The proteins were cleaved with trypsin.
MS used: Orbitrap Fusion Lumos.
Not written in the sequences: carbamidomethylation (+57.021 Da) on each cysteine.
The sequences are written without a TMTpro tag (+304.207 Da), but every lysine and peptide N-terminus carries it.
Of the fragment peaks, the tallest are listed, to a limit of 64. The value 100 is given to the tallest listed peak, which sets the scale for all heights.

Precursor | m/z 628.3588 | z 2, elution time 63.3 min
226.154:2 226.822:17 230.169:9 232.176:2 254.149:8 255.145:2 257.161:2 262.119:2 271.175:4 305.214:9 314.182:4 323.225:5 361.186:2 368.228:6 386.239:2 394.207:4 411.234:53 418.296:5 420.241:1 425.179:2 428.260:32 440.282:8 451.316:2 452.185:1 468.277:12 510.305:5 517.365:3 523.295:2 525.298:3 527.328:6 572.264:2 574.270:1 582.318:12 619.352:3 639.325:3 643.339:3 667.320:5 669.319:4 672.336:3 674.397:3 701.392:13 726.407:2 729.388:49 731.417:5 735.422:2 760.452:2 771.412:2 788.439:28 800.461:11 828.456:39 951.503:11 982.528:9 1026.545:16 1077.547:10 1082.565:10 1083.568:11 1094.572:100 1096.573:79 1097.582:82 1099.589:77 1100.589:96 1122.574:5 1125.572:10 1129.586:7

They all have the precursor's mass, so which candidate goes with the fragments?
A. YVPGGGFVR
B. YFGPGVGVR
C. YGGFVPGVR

C; YGGFVPGVR.

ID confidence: confident, 99%
Fragment ions: 254.149 -> int VPG, 257.161 -> y2-NH3, 262.119 -> int GGF, 305.214 -> tag ion, 314.182 -> y3-NH3, 361.186 -> int GGFV, 411.234 -> y4-NH3, 428.260 -> y4, 440.282 -> a1, 468.277 -> b1, 510.305 -> y5-NH3, 525.298 -> b2, 527.328 -> y5, 582.318 -> b3, 619.352 -> precursor-H2O^2, 674.397 -> y6, 701.392 -> a4, 729.388 -> b4, 731.417 -> y7, 771.412 -> y8-NH3, 788.439 -> y8, 800.461 -> a5, 828.456 -> b5, 982.528 -> b7